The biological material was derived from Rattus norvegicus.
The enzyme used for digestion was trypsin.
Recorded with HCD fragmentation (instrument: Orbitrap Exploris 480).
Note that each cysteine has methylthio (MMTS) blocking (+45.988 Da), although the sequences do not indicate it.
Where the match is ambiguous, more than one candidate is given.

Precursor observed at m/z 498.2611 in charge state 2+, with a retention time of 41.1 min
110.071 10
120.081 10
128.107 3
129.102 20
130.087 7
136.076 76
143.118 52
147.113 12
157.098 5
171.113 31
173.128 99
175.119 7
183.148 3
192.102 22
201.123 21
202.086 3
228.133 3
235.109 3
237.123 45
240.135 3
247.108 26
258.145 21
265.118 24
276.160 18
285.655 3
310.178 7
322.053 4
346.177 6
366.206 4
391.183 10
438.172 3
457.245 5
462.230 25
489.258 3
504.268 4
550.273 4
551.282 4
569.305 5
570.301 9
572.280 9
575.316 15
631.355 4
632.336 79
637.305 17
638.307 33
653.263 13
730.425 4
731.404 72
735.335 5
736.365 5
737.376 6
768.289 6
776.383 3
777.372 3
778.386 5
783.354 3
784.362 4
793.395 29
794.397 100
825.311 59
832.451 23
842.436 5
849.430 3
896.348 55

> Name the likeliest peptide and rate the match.
YKELWEK (0.90)

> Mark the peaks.
129.102 y1-H2O, 130.087 y1-NH3, 136.076 immonium Y, 147.113 y1, 258.145 y2-H2O, 276.160 y2, 462.230 y3, 489.258 parent-H2O++, 575.316 y4, 832.451 y6, 849.430 b6
Likely interfering peptide: VAGDCLDEK/2 at m/z 498.21, with 171.113 b2, 228.133 b3, 391.183 y3, 504.268 y4, 653.263 y5, 768.289 y6, 825.311 y7, 896.348 y8